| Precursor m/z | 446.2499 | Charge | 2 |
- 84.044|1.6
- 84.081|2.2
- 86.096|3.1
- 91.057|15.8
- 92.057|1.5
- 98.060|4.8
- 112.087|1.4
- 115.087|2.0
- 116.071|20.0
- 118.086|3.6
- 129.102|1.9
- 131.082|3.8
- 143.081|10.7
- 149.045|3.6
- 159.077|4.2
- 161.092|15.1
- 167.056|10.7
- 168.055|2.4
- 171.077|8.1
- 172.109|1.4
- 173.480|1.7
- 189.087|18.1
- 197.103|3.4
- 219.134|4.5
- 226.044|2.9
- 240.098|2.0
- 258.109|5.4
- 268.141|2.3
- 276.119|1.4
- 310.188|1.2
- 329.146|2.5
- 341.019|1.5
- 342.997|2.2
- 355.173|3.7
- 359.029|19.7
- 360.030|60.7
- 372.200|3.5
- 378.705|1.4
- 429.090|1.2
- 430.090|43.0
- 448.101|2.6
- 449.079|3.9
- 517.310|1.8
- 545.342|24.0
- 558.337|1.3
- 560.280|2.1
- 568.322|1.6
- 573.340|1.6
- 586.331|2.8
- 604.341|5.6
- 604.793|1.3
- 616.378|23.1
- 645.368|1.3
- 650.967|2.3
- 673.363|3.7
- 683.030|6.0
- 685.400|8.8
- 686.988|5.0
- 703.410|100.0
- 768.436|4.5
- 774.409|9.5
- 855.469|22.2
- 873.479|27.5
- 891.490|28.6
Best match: STSAGRITV [0.99]
Molecular formula: C36H66N12O14; Calculated mass: 890.4821 Da; Protein's organism: Homo sapiens; Residues the ladder does not order: S1-T2, G5-R6
Peak assignments: immonium L/I (86.096), immonium R-NH3 (112.087), y1+ (118.086), a2+ (161.092), b2-H2O+ (171.077), b2+ (189.087), y2+ (219.134), b3-H2O+ (258.109), b3+ (276.119), b4-H2O+ (329.146), SAGR internal (372.200), b8-H2O++ (378.705), y5+ (545.342), b6+ (560.280), y6+ (616.378), a7+ (645.368), b7+ (673.363), y7-H2O+ (685.400), y7+ (703.410), b8+ (774.409), prec+ (891.490)

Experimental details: In terms of species, the sample is from Homo sapiens. The peptides were measured without protease digestion. Instrument | Orbitrap Fusion.